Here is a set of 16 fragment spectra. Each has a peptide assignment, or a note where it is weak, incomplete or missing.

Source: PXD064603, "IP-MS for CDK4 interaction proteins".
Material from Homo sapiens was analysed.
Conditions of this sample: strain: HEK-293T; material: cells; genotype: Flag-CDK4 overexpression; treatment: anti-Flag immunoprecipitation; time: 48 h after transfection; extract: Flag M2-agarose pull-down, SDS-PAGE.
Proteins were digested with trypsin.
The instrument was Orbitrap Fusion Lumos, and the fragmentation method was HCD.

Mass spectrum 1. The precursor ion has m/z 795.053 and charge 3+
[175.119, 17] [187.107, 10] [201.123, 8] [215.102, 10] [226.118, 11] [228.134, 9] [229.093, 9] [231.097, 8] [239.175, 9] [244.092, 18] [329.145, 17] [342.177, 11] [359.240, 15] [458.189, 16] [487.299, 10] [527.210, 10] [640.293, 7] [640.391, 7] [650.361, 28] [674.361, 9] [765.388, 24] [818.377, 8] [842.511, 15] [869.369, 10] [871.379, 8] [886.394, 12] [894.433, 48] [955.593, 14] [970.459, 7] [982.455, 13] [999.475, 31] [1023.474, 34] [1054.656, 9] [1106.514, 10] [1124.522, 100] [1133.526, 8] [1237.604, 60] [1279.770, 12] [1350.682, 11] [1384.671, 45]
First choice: S[+27.9949]VNESLNNLFITEEDYQALR
Estimated confidence: 40%
Competing matches: [+27.9949]-SVNESLNNLFITEEDYQALR (prob. 35%)
Neutral mass: 2382.137 Da
Peak identities, assuming the first: 175.119 = y(1) | 187.107 = a(2) | 201.123 = internal SL | 215.102 = b(2) | 228.134 = internal LN | 229.093 = internal NN | 231.097 = internal TE | 244.092 = internal NE | 329.145 = b(3) | 342.177 = internal LNN | 359.240 = y(3) | 458.189 = b(4) | 487.299 = y(4) | 527.210 = b(5)-H2O | 640.293 = b(6)-H2O | 650.361 = y(5) | 765.388 = y(6) | 869.369 = b(8)-NH3 | 886.394 = b(8) | 894.433 = y(7) | 982.455 = b(9)-NH3 | 999.475 = b(9) | 1023.474 = y(8) | 1106.514 = y(9)-H2O | 1124.522 = y(9) | 1237.604 = y(10) | 1384.671 = y(11)

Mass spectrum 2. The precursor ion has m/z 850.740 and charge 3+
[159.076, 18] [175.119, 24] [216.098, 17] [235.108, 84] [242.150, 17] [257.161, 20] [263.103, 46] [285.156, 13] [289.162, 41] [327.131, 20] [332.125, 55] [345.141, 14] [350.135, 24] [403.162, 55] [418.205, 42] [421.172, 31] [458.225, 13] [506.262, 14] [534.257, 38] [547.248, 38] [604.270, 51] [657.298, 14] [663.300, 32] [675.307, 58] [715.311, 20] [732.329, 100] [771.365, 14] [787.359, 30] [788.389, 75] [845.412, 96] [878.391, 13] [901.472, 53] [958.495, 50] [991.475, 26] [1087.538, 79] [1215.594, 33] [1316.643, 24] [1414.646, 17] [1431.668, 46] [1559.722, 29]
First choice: DFSALESQLQDTQE[+57.0215]LLQEENR
Estimated confidence: 60%
Competing matches: DFSALESQLQDTQELLQE[+57.0215]ENR (prob. 10%)
Neutral mass: 2549.198 Da
Peak identities, assuming the first: 159.076 = internal SA | 175.119 = y(1) | 216.098 = internal SQ | 235.108 = a(2) | 242.150 = internal QL | 263.103 = b(2) | 289.162 = y(2) | 327.131 = internal ESQ-H2O | 332.125 = b(3)-H2O | 345.141 = internal ESQ | 350.135 = b(3) | 403.162 = b(4)-H2O | 418.205 = y(3) | 421.172 = b(4) | 458.225 = internal LESQ | 506.262 = a(5) | 534.257 = b(5) | 547.248 = y(4) | 657.298 = y(5)-H2O | 663.300 = b(6) | 675.307 = y(5) | 771.365 = y(6)-NH3 | 788.389 = y(6) | 878.391 = b(8) | 901.472 = y(7) | 991.475 = b(9) | 1087.538 = y(8) | 1215.594 = y(9) | 1316.643 = y(10) | 1414.646 = y(11)-NH3 | 1431.668 = y(11) | 1559.722 = y(12)

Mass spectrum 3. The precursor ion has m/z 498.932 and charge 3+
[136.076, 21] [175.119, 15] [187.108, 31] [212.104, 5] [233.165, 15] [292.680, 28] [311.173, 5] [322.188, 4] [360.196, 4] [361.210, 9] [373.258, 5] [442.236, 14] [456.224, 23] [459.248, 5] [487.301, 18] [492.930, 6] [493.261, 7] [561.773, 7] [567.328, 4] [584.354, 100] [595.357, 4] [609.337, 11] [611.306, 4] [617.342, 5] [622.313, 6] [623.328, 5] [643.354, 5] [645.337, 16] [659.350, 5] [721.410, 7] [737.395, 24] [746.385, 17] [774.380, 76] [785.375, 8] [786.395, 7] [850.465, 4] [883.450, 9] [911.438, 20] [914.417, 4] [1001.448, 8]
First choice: [+27.9949]-RLEAFEHPNVVR
Estimated confidence: 65%
Competing matches: -
Neutral mass: 1493.774 Da
Peak identities: 175.119 = y(1) | 212.104 = internal PN | 292.680 = y(5)++ | 311.173 = internal PNV | 361.210 = y(6)++ | 373.258 = y(3) | 456.224 = b(7)++ | 487.301 = y(4) | 492.930 = precursor-H2O+++ | 493.261 = precursor-NH3+++ | 561.773 = b(9)++ | 567.328 = y(5)-NH3 | 584.354 = y(5) | 611.306 = b(10)++ | 617.342 = a(5) | 645.337 = b(5) | 721.410 = y(6) | 746.385 = a(6) | 774.380 = b(6) | 883.450 = a(7) | 911.438 = b(7)

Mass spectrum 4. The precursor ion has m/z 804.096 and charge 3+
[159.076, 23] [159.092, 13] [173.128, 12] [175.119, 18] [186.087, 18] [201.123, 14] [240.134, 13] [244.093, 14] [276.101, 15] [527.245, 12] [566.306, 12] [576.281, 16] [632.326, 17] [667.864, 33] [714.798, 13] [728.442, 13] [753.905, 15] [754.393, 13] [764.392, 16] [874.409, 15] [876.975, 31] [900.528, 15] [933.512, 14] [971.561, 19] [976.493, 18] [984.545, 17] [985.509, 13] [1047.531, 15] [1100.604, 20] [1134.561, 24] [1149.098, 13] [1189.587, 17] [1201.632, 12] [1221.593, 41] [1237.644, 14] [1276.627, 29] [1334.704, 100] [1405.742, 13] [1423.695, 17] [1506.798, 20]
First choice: ISGE[+57.0215]TIFVTAPHEATAGIIGVNR
Estimated confidence: 70%
Competing matches: -
Neutral mass: 2409.266 Da
Peak identities: 173.128 = a(2) | 175.119 = y(1) | 201.123 = b(2) | 240.134 = b(3)-H2O | 244.093 = internal GE[+57.0215] | 527.245 = b(5)-H2O | 667.864 = y(13)++ | 728.442 = y(7) | 753.905 = y(15)++ | 876.975 = y(17)++ | 900.528 = y(9) | 933.512 = y(18)++ | 971.561 = y(10) | 1100.604 = y(11) | 1149.098 = y(22)++ | 1334.704 = y(13) | 1405.742 = y(14) | 1506.798 = y(15)

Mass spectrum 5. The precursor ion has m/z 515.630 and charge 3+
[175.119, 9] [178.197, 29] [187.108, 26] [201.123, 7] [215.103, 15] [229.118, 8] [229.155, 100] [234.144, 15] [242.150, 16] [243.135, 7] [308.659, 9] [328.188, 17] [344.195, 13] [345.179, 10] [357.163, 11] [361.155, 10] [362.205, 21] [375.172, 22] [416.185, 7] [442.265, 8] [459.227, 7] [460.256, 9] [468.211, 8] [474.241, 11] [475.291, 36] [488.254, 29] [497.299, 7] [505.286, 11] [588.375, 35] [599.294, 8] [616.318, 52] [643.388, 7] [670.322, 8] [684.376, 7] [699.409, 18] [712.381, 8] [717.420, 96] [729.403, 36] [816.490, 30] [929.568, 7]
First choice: [+43.0058]-MSLLQLVEILQSK
Estimated confidence: 80%
Competing matches: -
Neutral mass: 1543.868 Da
Peak identities: 201.123 = internal SL | 229.118 = internal VE | 234.144 = y(2) | 242.150 = internal LQ | 243.135 = internal EI | 344.195 = y(3)-H2O | 345.179 = y(3)-NH3 | 357.163 = b(3)-H2O | 362.205 = y(3) | 375.172 = b(3) | 475.291 = y(4) | 488.254 = b(4) | 588.375 = y(5) | 599.294 = b(5)-NH3 | 616.318 = b(5) | 699.409 = y(6)-H2O | 712.381 = b(6)-NH3 | 717.420 = y(6) | 729.403 = b(6) | 816.490 = y(7) | 929.568 = y(8)

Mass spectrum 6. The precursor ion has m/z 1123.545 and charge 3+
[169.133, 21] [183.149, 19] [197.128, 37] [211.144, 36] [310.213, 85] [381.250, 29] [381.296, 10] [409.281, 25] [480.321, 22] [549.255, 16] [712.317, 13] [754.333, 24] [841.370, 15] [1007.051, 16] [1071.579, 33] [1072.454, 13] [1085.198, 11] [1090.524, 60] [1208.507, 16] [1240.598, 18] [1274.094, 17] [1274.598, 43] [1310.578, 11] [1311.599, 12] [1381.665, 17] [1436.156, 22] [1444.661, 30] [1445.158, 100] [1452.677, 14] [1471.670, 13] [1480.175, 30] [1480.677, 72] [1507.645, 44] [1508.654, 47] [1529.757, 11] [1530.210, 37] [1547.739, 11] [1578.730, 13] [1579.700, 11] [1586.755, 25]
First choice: VPLVAPEDLRDDIIEN[+0.9840]APTTHTEEYSGEEK
Estimated confidence: 65%
Competing matches: -
Neutral mass: 3367.613 Da
Peak identities: 169.133 = a(2) | 183.149 = internal PL-CO | 197.128 = b(2) | 211.144 = internal PL | 310.213 = b(3) | 381.250 = internal PLVA | 409.281 = b(4) | 480.321 = b(5) | 549.255 = y(5) | 712.317 = y(6) | 754.333 = y(13)++ | 841.370 = y(7) | 1090.524 = y(29)+++ | 1208.507 = y(10) | 1274.598 = y(22)++ | 1436.156 = y(25)-H2O++ | 1445.158 = y(25)++ | 1471.670 = y(26)-H2O++ | 1480.677 = y(26)++ | 1507.645 = y(13) | 1508.654 = y(13) isotope | 1530.210 = y(27)++ | 1586.755 = y(28)++

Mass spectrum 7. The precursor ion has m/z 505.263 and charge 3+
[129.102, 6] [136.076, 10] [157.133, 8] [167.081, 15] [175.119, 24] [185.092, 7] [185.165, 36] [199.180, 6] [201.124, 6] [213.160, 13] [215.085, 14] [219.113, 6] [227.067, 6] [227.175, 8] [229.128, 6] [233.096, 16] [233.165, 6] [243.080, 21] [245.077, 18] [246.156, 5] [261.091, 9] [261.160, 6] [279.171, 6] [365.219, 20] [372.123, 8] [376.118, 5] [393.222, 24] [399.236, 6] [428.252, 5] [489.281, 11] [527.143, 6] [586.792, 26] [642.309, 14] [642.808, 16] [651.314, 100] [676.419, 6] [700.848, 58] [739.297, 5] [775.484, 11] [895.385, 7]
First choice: IVEMEDVGLLFAR, carrying a sodium ion in place of a proton (+21.982 Da) at an undetermined site
Estimated confidence: 90%
Competing matches: -
Organism: Homo sapiens | Neutral mass: 1512.767 Da
Peak identities: 175.119 = y(1) | 185.165 = a(2) | 199.180 = internal LL-CO | 213.160 = b(2) | 219.113 = internal FA | 227.175 = internal LL | 229.128 = y(2)-NH3 | 233.096 = internal EM-CO | 233.165 = internal LF-CO | 243.080 = internal EM-H2O | 246.156 = y(2) | 261.091 = internal EM | 261.160 = internal LF | 393.222 = y(3) | 489.281 = y(4)-NH3 | 527.143 = internal EME[+21.9819]D | 586.792 = y(10)++ | 642.309 = y(11)-H2O++ | 642.808 = y(11)-NH3++ | 651.314 = y(11)++ | 676.419 = y(6) | 700.848 = y(12)++ | 739.297 = b(6) | 775.484 = y(7) | 895.385 = b(8)

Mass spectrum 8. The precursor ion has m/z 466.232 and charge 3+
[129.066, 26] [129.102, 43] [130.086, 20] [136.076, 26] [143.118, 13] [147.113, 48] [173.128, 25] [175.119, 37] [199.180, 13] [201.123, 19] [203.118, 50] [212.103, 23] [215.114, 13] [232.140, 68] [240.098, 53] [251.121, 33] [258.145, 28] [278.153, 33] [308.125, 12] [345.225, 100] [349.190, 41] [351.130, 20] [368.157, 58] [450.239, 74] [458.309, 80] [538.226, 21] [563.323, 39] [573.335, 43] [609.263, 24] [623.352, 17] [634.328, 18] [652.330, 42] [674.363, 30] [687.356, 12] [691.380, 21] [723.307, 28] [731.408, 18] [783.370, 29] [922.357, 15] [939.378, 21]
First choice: DLH[+57.0215]DANTDLIGR
Estimated confidence: 30%
Competing matches: D[+57.0215]LHDANTDLIGR (prob. 20%); [+57.0215]-DLHDANTDLIGR (prob. 10%); DLHD[+57.0215]ANTDLIGR (prob. 10%)
Neutral mass: 1395.674 Da
Peak identities, assuming the first: 175.119 = y(1) | 201.123 = a(2) | 212.103 = b(3)++ | 215.114 = y(2)-NH3 | 232.140 = y(2) | 345.225 = y(3) | 458.309 = y(4) | 538.226 = b(4) | 573.335 = y(5) | 609.263 = b(5) | 723.307 = b(6) | 922.357 = b(8)-NH3 | 939.378 = b(8)

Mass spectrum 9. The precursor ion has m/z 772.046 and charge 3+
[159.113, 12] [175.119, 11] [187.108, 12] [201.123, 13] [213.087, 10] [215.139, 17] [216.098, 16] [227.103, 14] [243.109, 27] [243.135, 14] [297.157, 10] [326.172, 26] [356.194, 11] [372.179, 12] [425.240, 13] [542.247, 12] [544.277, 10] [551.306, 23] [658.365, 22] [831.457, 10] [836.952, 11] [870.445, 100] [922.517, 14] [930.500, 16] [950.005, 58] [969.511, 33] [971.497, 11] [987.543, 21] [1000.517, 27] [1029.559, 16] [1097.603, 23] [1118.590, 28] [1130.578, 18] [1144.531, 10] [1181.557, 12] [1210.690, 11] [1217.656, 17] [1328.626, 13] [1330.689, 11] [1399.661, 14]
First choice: [+57.0215]-GQIIGNFQAFDEDTGLPAHAR
Estimated confidence: 35%
Competing matches: -
Neutral mass: 2313.116 Da
Peak identities: 175.119 = y(1) | 243.109 = b(2) | 356.194 = b(3) | 551.306 = y(5) | 1181.557 = y(11) | 1328.626 = y(12) | 1399.661 = y(13)

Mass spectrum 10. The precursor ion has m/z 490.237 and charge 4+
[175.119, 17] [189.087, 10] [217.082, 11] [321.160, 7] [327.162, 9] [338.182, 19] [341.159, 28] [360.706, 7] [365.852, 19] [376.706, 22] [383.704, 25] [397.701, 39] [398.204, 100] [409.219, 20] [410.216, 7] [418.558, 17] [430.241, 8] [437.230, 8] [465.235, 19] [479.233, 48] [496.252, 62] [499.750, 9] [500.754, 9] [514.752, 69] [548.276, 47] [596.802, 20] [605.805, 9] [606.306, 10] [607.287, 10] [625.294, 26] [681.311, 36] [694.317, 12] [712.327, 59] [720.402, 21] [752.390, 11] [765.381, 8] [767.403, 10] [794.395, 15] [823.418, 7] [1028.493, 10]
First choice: [+57.0215]-HEMPPHIYAISESAYR
Estimated confidence: 50%
Competing matches: HEM[+57.0215]PPHIYAISESAYR (prob. 10%); HEMPPH[+57.0215]IYAISESAYR (prob. 5%); H[+57.0215]EMPPHIYAISESAYR (prob. 5%)
Neutral mass: 1956.919 Da
Peak identities, assuming the first: 175.119 = y(1) | 321.160 = y(2)-NH3 | 338.182 = y(2) | 409.219 = y(3) | 496.252 = y(4) | 607.287 = y(5)-H2O | 625.294 = y(5) | 694.317 = y(6)-H2O | 712.327 = y(6) | 752.390 = y(13)++

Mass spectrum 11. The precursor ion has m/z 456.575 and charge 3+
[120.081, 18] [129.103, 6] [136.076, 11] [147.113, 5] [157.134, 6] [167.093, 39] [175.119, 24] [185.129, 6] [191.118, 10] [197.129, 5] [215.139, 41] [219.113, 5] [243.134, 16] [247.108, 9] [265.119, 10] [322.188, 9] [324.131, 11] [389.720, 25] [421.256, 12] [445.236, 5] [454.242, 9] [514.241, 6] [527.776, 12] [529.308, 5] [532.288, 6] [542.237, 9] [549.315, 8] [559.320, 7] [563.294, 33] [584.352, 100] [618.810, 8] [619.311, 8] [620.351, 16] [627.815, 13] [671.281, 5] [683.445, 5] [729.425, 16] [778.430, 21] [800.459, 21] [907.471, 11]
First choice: LEAFEH[+57.0215]PNVVR
Estimated confidence: 90%
Competing matches: -
Backbone bonds with an ion: 7 of 10 | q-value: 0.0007 | Organism: Homo sapiens | Neutral mass: 1366.703 Da
Peak identities: 120.081 = imm. F | 175.119 = y(1) | 191.118 = internal AF-CO | 215.139 = a(2) | 219.113 = internal AF | 243.134 = b(2) | 324.131 = internal EH[+57.0215] | 389.720 = y(6)++ | 445.236 = y(7)-H2O++ | 454.242 = y(7)++ | 527.776 = y(8)++ | 542.237 = internal AFEH[+57.0215] | 563.294 = y(9)++ | 584.352 = y(5) | 618.810 = y(10)-H2O++ | 619.311 = y(10)-H2O++ isotope | 627.815 = y(10)++ | 778.430 = y(6) | 907.471 = y(7)

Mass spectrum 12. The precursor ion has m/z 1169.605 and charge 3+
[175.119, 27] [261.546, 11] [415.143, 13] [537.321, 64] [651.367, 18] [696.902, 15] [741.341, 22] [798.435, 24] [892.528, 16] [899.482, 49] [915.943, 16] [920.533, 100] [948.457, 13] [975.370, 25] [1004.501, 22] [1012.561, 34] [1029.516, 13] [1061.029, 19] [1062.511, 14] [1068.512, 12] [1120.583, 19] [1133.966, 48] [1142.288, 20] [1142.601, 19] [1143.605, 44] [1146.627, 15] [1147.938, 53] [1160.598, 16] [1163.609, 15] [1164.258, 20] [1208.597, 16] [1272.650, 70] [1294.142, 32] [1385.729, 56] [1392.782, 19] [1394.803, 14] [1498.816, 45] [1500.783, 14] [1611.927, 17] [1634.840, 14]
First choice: GPRPVQSVVPEM[+15.9949]EESGAQLLLEMLTFNPHKR via the M+1 peak
Estimated confidence: 90%
Competing matches: -
Backbone bonds with an ion: 12 of 30 | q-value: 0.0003 | Organism: Homo sapiens | Neutral mass: 3505.793 Da (M+1 peak)
Peak identities: 175.119 = y(1) | 537.321 = y(4) | 651.367 = y(5) | 798.435 = y(6) | 892.528 = a(9) | 899.482 = y(7) | 920.533 = b(9) | 1004.501 = b(19)++ | 1012.561 = y(8) | 1061.029 = b(20)++ | 1143.605 = y(9) | 1146.627 = b(11) | 1147.938 = precursor-CH4SO+++ | 1163.609 = precursor-NH3+++ | 1272.650 = y(10) | 1385.729 = y(11) | 1498.816 = y(12)

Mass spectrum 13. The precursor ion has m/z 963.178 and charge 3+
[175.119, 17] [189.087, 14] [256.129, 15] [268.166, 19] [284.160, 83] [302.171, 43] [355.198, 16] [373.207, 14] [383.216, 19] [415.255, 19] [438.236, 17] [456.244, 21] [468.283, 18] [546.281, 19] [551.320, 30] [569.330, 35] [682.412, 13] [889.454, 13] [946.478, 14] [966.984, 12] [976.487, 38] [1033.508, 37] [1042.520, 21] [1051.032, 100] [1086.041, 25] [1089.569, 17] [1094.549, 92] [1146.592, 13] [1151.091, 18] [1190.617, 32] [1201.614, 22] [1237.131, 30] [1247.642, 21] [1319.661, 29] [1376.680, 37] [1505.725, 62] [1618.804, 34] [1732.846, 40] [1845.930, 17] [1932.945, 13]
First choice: TSIIATISPASLNLEE[+57.0215]TLSTLEYAHR
Estimated confidence: 30%
Competing matches: TSIIATISPASLNLE[+57.0215]ETLSTLEYAHR (prob. 25%); TSIIATISPASLNLEETLSTLE[+57.0215]YAHR (prob. 15%)
Neutral mass: 2886.512 Da
Peak identities, assuming the first: 175.119 = y(1) | 189.087 = b(2) | 256.129 = internal SPA | 284.160 = b(3)-H2O | 302.171 = b(3) | 373.207 = internal ATIS | 383.216 = y(3) | 415.255 = b(4) | 468.283 = b(5)-H2O | 546.281 = y(4) | 569.330 = b(6)-H2O | 682.412 = b(7)-H2O | 889.454 = y(7) | 966.984 = y(16)++ | 976.487 = y(8) | 1042.520 = y(18)-NH3++ | 1051.032 = y(18)++ | 1086.041 = y(19)-NH3++ | 1089.569 = y(9) | 1094.549 = y(19)++ | 1151.091 = y(20)++ | 1190.617 = y(10) | 1201.614 = y(21)++ | 1237.131 = y(22)++ | 1376.680 = y(11) | 1505.725 = y(12) | 1618.804 = y(13) | 1732.846 = y(14) | 1845.930 = y(15)

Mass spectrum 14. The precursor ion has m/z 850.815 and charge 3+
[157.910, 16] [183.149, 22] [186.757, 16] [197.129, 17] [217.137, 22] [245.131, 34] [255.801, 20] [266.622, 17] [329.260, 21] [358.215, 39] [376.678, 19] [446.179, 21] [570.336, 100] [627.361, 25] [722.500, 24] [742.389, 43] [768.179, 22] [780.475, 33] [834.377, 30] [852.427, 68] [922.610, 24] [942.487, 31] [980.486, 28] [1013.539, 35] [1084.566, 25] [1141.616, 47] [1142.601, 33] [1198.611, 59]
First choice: MIILPLVVC[+57.0215]SLIGGAASLD[+57.0215]PGALGR
Estimated confidence: 40%
Competing matches: -
Neutral mass: 2549.423 Da
Peak identities: 217.137 = a(2) | 245.131 = b(2) | 358.215 = b(3) | 570.336 = y(6) | 742.389 = y(7) | 942.487 = y(9) | 1013.539 = y(10) | 1084.566 = y(11) | 1141.616 = y(12) | 1198.611 = y(13)

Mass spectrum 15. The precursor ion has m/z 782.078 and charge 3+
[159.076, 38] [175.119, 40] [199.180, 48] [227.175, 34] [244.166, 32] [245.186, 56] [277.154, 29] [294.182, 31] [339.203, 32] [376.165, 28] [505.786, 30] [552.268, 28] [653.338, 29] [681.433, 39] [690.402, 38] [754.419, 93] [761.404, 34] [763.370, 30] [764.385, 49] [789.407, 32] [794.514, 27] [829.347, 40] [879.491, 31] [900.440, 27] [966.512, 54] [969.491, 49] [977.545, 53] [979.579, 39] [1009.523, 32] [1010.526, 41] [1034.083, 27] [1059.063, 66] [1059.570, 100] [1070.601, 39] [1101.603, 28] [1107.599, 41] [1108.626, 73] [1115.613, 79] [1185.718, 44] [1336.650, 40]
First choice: KTPIQILGQEPD[+57.0215]AEMVEYLI
Estimated confidence: 20%
Competing matches: KTPIQILGQEPDAE[+57.0215]MVEYLI (prob. 15%)
Neutral mass: 2343.212 Da
Peak identities, assuming the first: 227.175 = y(2)-H2O | 245.186 = y(2) | 681.433 = b(6) | 789.407 = b(14)++ | 794.514 = b(7) | 979.579 = b(9) | 1108.626 = b(10)

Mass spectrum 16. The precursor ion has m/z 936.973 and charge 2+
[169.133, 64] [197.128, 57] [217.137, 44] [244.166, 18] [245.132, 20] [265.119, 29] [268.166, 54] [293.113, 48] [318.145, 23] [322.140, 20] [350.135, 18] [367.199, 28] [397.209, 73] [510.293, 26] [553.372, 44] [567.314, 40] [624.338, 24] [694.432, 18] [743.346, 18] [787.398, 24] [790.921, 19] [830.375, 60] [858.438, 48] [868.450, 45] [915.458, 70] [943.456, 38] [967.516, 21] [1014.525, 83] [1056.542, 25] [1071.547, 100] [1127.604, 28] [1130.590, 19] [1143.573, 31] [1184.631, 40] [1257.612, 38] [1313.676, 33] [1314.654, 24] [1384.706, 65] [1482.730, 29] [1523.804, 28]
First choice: unassigned
Neutral mass: 1871.931 Da